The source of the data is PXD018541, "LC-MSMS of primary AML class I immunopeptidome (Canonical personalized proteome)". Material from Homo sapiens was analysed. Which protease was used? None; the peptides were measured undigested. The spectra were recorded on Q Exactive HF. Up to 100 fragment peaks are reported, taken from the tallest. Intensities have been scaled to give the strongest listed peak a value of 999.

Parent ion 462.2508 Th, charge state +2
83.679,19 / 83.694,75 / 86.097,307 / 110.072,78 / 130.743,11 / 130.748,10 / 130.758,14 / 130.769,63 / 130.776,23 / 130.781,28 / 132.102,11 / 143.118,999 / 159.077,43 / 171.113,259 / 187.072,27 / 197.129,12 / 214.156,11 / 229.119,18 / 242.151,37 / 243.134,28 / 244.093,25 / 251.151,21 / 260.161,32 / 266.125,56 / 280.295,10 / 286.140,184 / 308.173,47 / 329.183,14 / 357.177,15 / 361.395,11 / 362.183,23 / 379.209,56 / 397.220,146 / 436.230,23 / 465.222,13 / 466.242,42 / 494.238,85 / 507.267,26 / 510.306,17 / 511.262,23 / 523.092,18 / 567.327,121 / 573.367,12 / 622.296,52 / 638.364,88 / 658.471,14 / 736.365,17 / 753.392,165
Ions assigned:
86.097 → imm(L/I)
110.072 → imm(H)
132.102 → y1
143.118 → a2
159.077 → int. DA-CO
171.113 → b2
187.072 → int. DA
229.119 → int. LD
242.151 → y2-H2O
243.134 → y2-NH3
244.093 → int. DAG
251.151 → int. LH
260.161 → y2
266.125 → int. HQ
286.140 → b3
308.173 → int. GLH
329.183 → a4
357.177 → b4
379.209 → y3-H2O
397.220 → y3
436.230 → int. GLHQ
510.306 → y4
567.327 → y5
638.364 → y6
736.365 → y7-NH3
753.392 → y7
Candidate sequences:
1) GLDAGLHQL: high
Mods: none; Theoretical neutral mass: 922.4872 Da; Error: -0.2 ppm; Explained intensity: 83%; Bonds covered: 7 of 8; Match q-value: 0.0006; Protein: C-type lectin domain family 11 member A (CLEC11A, Q9Y240); Species: Homo sapiens; Observed mass: 922.487 Da; Order taken from the database: G1-L2